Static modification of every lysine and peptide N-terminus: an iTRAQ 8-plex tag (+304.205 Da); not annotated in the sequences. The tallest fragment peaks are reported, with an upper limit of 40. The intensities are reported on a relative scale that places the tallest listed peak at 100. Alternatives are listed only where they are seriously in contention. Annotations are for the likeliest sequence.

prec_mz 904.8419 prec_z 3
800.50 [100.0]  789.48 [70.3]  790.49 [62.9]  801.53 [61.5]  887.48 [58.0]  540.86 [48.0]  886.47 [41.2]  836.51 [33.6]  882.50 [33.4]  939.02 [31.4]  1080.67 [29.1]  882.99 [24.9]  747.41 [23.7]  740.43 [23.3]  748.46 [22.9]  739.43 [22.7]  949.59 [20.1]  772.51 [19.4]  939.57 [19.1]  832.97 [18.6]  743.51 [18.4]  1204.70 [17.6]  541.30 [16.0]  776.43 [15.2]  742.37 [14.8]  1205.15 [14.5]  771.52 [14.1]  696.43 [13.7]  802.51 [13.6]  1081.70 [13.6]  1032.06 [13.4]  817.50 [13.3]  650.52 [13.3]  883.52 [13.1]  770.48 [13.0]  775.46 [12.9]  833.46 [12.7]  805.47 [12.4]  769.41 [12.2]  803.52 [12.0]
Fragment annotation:
* 650.52 = y3 +AQK
* 836.51 = y5 +GE
* 949.59 = y6 +L
* 1080.67 = b4
* 540.86 = b4^2
* 740.43 = b8^2
* 776.43 = b9^2 +A
* 832.97 = b10^2 +N
* 882.50 = b11^2 +V
* 939.02 = b12^2 +L
* 1032.06 = b14^2 +GE
* 1081.70 = b4 M+1
Proposed peptides:
1. LKDDPSQSANVLGEAQK	0.99
PTMs: only the fixed ones | Calculated mass: 2711.5222 Da | Precursor mass error: -6.7 ppm | Share of listed intensity explained: 28% | Bond coverage: 7 of 16 | Protein's organism: Staphylococcus aureus | Measured neutral mass: 2711.504 Da | Specificity: one end was not made by the enzyme | Stretches of unproven order: L1-D4, P5-S8, G13-E14, A15-K17

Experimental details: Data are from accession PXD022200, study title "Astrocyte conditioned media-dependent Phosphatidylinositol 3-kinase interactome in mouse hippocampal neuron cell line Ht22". The sample under study is from Mus musculus. The sample: strain: Ht22; material: cells; extract: PI3K p85 immunoprecipitate; mixed channels: astrocyte conditioned media x3, cell-free media x3, blocking-peptide negative control. Digestion enzyme: trypsin. Instrument and fragmentation method: Orbitrap Fusion, CID. Expect fragment mass errors of up to 0.5 m/z.